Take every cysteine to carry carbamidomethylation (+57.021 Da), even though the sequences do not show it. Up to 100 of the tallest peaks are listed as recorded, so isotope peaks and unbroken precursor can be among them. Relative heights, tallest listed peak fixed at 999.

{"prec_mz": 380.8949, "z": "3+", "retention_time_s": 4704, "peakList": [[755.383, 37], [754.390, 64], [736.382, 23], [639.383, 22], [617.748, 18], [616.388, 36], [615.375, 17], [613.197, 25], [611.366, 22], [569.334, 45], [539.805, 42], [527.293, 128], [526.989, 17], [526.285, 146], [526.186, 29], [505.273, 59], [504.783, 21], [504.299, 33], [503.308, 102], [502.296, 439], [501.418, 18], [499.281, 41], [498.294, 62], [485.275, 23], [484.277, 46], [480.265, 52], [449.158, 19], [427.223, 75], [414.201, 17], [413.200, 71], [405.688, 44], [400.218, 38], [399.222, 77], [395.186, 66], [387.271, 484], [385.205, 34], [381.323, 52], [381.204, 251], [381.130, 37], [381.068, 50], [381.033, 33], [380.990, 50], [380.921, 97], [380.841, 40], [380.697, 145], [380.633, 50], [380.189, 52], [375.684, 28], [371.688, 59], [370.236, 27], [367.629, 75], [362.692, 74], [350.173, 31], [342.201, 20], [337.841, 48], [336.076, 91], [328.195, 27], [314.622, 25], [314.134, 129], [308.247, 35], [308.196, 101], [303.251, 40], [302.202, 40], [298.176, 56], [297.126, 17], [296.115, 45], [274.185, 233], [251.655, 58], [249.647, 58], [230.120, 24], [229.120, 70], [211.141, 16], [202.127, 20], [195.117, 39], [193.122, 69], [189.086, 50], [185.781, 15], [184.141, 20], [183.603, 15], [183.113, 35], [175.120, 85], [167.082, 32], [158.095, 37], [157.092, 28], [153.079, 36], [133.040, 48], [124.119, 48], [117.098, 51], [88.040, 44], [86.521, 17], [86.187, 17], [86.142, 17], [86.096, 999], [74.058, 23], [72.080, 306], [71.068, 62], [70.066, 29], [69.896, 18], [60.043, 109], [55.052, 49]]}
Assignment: LPSEVLDLVR 0.99
Monoisotopic mass: 1139.6550 Da; Mass error: +6.9 ppm; Backbone bonds with an ion: 8 of 9; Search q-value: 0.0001; Protein: ABC-type iron(III) transport system,substrate-binding protein (sfuA, I3R5I9); Measured neutral mass: 1139.663 Da
Fragment matches: {"175.120": "y(1)", "274.185": "y(2)", "387.271": "y(3)", "502.296": "y(4)", "251.655": "y(4)^2", "615.375": "y(5)", "308.196": "y(5)^2", "211.141": "b(2)", "298.176": "b(3)", "427.223": "b(4)", "526.285": "b(5)", "639.383": "b(6)", "754.390": "b(7)", "158.095": "y(1)-NH3", "736.382": "b(7)-H2O", "399.222": "a(4)", "498.294": "a(5)", "229.120": "internal EV", "314.134": "internal PSE", "342.201": "internal EVL", "413.200": "internal PSEV", "70.066": "P immonium", "72.080": "V immonium", "86.096": "L/I immonium", "88.040": "D immonium", "414.201": "internal PSEV isotope"}

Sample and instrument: The sample under study is from Haloferax mediterranei ATCC 33500. Conditions of this sample: strain: R-4 (ATCC 33500); material: membrane fraction (detergent micelles); genotype: wild type; treatment: anaerobic with 50 mM nitrate (denitrifying); time: 6 days anaerobic incubation; medium: 20% salt water with 0.5% yeast extract; extract: Triton X-100 solubilised membrane proteins; method: reversed-phase peptide LC, positive ESI QTOF, Auto MS/MS. Enzyme: trypsin. Frag. method: CID.